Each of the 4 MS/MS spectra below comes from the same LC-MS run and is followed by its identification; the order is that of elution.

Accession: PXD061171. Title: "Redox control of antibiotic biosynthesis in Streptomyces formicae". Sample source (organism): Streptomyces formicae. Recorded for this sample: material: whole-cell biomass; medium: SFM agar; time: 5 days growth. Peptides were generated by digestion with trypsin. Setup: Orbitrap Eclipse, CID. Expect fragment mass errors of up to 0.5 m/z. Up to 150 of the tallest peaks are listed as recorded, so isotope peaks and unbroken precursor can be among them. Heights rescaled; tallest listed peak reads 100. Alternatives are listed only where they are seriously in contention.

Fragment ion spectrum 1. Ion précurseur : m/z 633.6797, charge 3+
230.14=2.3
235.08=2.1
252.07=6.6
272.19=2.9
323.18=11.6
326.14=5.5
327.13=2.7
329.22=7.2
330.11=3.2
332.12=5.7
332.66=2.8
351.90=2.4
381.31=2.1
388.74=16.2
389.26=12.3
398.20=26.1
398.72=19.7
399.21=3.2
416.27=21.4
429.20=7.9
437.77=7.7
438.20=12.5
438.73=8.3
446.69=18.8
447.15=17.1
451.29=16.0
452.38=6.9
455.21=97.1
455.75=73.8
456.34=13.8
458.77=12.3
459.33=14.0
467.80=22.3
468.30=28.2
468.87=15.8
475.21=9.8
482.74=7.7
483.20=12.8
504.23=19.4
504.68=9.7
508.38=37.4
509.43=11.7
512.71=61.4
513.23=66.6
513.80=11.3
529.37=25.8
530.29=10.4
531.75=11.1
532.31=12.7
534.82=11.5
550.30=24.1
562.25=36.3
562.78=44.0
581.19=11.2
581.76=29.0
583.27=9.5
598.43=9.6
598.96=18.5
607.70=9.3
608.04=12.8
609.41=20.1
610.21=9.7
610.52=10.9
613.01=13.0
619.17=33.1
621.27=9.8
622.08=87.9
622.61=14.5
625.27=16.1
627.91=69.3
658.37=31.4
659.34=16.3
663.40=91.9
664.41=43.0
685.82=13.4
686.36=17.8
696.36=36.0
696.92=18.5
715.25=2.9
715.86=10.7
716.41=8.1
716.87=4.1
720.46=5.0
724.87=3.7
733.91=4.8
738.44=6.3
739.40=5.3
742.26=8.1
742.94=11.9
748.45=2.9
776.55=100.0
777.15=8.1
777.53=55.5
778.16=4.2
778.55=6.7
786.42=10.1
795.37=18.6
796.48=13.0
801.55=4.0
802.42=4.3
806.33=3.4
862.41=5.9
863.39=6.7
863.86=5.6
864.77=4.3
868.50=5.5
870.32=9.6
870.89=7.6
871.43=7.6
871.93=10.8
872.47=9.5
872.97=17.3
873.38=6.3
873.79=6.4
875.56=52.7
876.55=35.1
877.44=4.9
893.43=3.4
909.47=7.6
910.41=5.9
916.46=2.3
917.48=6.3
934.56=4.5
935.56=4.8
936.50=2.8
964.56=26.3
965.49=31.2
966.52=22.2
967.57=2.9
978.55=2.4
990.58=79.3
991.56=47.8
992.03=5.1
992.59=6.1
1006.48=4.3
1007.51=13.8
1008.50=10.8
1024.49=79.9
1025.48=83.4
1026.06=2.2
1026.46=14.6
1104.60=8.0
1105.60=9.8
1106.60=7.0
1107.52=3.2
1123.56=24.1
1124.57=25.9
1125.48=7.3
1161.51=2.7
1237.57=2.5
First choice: (tmtpro)-GSTLLVN(deam)NHELSGPR [very high]
PTMs: a TMTpro tag on the N-terminus and deamidation on N7 | Backbone bonds with an ion: 11 of 14 | Protein match: Secreted protein (KY5_1819c, A0A291Q5S1) | Residues the ladder does not order: G1-T3, P14-R15
Peak assignments:
  776.55 b5
  455.21 y8++
  663.40 b4
  1024.49 y9
  990.58 b7
  627.91 parent-H2O+++
  512.71 y9++
  875.56 b6
  991.56 b7 M+1
  562.78 y10++
  664.41 b4 M+1
  876.55 b6 M+1
  619.17 y11++
  658.37 y6
  398.20 y7++ or y4-H2O
  529.37 y5
  550.30 b3
  1123.56 y10
  416.27 y4
  795.37 y7
  686.36 b10++
  659.34 y6 M+1
  1007.51 y9-NH3
  532.31 b3-H2O
  1008.50 y9-NH3 M+1
  530.29 y5 M+1
  786.42 b12++
  621.27 b9++
  1104.60 b8
  909.47 y8
  329.22 y3
  272.19 y2

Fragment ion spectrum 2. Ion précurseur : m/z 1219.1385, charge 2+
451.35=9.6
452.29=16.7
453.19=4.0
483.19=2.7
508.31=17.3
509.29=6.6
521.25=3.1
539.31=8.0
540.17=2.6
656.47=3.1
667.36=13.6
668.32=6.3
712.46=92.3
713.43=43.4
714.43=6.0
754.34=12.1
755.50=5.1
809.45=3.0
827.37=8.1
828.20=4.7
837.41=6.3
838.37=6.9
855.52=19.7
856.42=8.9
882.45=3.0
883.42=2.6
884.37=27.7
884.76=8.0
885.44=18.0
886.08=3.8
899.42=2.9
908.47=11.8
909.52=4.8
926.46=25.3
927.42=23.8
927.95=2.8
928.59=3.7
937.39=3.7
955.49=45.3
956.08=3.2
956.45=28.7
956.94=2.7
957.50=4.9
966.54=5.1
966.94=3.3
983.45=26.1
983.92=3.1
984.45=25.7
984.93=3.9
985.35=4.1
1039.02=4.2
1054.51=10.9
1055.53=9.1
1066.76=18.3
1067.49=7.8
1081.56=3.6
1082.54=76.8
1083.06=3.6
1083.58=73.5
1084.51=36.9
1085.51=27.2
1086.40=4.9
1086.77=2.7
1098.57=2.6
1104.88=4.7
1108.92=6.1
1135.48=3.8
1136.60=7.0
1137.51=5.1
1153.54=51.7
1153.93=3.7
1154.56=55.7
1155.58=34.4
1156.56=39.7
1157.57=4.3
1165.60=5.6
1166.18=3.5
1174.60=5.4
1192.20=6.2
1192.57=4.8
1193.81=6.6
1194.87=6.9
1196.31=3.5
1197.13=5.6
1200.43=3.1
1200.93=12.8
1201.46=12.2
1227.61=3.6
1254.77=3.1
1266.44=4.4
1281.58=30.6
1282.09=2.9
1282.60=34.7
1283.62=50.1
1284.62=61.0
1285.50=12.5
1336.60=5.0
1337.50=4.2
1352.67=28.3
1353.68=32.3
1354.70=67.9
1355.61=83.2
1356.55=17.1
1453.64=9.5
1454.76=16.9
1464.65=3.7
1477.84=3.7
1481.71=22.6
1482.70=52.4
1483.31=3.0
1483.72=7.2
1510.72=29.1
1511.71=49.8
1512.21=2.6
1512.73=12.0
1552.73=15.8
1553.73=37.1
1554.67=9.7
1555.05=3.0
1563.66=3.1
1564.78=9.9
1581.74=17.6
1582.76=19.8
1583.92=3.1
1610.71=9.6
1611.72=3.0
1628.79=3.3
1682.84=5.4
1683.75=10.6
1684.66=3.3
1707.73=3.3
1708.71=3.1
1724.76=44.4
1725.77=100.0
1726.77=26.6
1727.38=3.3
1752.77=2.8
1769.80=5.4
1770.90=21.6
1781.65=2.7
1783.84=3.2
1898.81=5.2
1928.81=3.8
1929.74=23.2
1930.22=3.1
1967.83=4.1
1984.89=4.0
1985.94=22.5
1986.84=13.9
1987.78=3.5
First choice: (tmtpro)-FSQSTAGVAGAAEAGDGFGK(tmtpro) picked at isotope +1 [very high]
PTMs: a TMTpro tag on the N-terminus and a TMTpro tag on K20 | Backbone bonds with an ion: 17 of 19 | Protein match: Integrin-like protein (KY5_0758c, A0A291Q2R0) | Residues the ladder does not order: G10-A11, G17-F18
Peak assignments:
  712.46 y4
  1082.54 b8
  1354.70 y12
  1153.54 b9
  1283.62 y11
  955.49 y7
  1724.76 b16
  713.43 y4 M+1
  1155.58 y9
  1281.58 b11
  1510.72 y14
  1352.67 b12
  884.37 y6
  983.45 b7
  926.46 b6
  1481.71 b13
  1985.94 b19
  1582.76 y15 M+1
  855.52 b5
  1581.74 y15
  508.31 y2
  452.29 b1
  1552.73 b14
  1986.84 b19 M+1
  667.36 b3
  754.34 b4
  908.47 b6-H2O
  1054.51 a8
  1564.78 y15-NH3
  451.35 y1
  1453.64 y13
  856.42 b5 M+1
  827.37 y5
  539.31 b2
  1067.49 y8-NH3
  1136.60 b9-NH3
  838.37 b5-NH3
  509.29 y2 M+1
  668.32 b3 M+1
  837.41 b5-H2O
  1769.80 y17
  1682.84 y16
  755.50 b4 M+1
  966.54 b7-NH3
  1336.60 y12-H2O
  1192.57 b10-H2O
  828.20 y5 M+1
  1337.50 y12-H2O M+1
  453.19 b1 M+1
  1984.89 y19
  1135.48 b9-H2O
  1928.81 b18
  937.39 y7-H2O
  1464.65 b13-NH3
  1707.73 b16-NH3
  1708.71 b16-NH3 M+1
  521.25 b2-H2O
  809.45 y5-H2O
  540.17 b2 M+1

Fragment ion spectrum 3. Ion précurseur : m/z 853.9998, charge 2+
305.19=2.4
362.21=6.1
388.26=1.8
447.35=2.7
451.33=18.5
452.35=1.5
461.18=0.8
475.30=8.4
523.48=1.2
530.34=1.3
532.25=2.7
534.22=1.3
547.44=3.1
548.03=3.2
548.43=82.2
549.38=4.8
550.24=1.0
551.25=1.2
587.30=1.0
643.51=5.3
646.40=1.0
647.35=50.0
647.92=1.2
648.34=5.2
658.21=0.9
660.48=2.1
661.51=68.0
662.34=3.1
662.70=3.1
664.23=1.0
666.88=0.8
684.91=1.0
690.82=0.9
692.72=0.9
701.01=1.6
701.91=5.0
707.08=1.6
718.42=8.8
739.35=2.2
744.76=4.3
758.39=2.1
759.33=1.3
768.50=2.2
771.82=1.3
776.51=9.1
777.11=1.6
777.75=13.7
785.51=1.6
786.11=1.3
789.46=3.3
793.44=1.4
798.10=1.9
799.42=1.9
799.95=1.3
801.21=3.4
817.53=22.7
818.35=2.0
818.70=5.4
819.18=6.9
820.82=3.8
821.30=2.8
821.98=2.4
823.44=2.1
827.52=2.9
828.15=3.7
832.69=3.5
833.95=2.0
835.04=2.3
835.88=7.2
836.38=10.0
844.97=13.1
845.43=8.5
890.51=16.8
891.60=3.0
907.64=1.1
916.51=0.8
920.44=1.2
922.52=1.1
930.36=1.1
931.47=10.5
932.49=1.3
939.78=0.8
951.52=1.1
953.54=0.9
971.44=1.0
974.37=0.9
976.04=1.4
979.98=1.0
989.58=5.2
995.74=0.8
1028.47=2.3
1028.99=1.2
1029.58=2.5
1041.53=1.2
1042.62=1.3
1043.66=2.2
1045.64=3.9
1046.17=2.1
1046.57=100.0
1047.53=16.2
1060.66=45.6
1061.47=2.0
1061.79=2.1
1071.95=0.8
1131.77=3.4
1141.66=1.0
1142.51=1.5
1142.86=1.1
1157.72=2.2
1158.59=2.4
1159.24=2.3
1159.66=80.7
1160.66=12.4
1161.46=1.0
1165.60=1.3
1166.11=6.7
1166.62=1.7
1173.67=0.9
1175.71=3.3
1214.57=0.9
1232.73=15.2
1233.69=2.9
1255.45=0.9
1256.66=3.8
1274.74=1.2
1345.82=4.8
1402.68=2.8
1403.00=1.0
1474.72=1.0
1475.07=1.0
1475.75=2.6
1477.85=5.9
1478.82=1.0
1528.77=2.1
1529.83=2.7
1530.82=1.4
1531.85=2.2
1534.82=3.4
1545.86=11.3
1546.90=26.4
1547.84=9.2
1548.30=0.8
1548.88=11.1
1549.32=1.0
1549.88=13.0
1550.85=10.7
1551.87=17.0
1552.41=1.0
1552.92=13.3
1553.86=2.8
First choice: (tmtpro)-GIGN(deam)AVNDLPK(tmtpro) [very high]
PTMs: a TMTpro tag on the N-terminus, deamidation on N4 and a TMTpro tag on K11 | Backbone bonds with an ion: 10 of 10 | Protein match: Iron(III) dicitrate transport system, periplasmic iron-binding protein FecB (KY5_3421, A0A291Q9R6) | Residues the ladder does not order: none
Peak assignments:
  1046.57 b8
  548.43 y2
  1159.66 b9
  661.51 y3
  647.35 b4
  1060.66 y7
  817.53 b6
  451.33 y1
  890.51 y5
  1047.53 b8 M+1
  1232.73 y9
  844.97 parent-H2O++
  1160.66 b9 M+1
  931.47 b7
  776.51 y4
  718.42 b5
  475.30 b2
  362.21 b1
  643.51 y3-H2O
  989.58 y6
  549.38 y2 M+1
  1345.82 y10
  1256.66 b10
  1175.71 y8
  789.46 a6
  662.34 y3 M+1
  891.60 y5 M+1
  1233.69 y9 M+1
  532.25 b3
  447.35 a2
  1029.58 b8-NH3
  1158.59 y8-NH3
  1028.47 b8-H2O
  1043.66 y7-NH3
  1157.72 y8-H2O
  818.35 b6 M+1
  1061.47 y7 M+1
  452.35 y1 M+1
  932.49 b7 M+1

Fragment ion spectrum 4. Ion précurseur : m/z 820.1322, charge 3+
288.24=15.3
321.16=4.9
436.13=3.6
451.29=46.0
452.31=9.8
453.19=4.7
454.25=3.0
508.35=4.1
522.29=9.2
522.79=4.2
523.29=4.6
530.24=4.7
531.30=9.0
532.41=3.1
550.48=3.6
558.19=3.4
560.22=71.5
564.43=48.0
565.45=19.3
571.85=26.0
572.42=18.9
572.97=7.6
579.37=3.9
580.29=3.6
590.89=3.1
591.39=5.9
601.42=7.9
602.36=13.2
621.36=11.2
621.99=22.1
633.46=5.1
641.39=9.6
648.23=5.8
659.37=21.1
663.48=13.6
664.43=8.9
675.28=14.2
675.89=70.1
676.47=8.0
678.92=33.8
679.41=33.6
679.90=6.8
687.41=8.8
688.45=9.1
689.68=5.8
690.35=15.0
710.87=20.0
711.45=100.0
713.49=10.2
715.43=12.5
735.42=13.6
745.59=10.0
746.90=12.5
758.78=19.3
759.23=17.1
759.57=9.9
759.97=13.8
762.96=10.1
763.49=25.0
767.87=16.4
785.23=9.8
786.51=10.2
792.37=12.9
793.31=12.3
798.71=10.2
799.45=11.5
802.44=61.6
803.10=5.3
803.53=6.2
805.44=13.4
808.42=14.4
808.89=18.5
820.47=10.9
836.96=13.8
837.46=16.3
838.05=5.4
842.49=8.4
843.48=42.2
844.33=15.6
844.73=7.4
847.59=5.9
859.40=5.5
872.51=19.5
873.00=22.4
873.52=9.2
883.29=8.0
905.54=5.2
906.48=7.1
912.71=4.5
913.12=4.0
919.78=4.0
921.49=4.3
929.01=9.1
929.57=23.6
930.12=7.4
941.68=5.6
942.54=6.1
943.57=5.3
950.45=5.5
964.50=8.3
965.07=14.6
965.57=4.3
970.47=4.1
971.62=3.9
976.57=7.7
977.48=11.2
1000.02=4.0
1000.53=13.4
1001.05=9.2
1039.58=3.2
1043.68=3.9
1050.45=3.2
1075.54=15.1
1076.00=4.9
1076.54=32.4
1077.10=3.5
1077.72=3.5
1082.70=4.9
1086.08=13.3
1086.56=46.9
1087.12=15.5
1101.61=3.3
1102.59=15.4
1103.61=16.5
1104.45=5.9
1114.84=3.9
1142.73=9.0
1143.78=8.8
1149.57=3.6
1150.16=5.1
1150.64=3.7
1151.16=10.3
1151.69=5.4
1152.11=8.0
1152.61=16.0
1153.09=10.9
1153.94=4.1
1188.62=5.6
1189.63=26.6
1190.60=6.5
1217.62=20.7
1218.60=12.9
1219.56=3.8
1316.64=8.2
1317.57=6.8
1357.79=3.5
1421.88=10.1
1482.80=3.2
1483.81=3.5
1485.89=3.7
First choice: (tmtpro)-RPISITAVVDC(cam)VGALAAGN(deam)LR [high]
PTMs: a TMTpro tag on the N-terminus, carbamidomethylation on C11 and deamidation on N19 | Backbone bonds with an ion: 11 of 20 | Protein match: Uncharacterized protein (KY5_6404c, A0A291QIL1) | Residues the ladder does not order: R1-A7, A17-N19, L20-R21
Peak assignments:
  1086.56 b19++
  843.48 y9
  678.92 b10++
  571.85 b8++
  1217.62 y12
  872.51 b14++
  759.23 b11++
  837.46 b13++
  844.33 y9 M+1
  1102.59 y11
  288.24 y2
  808.42 b12++
  602.36 y6
  1218.60 y12 M+1
  715.43 y7
  786.51 y8
  929.01 b15++
  531.30 y5
  1142.73 b8 or b20++
  964.50 b16++
  1316.64 y13
  1317.57 y13 M+1
  942.54 y10
  1043.68 b7
  532.41 y5 M+1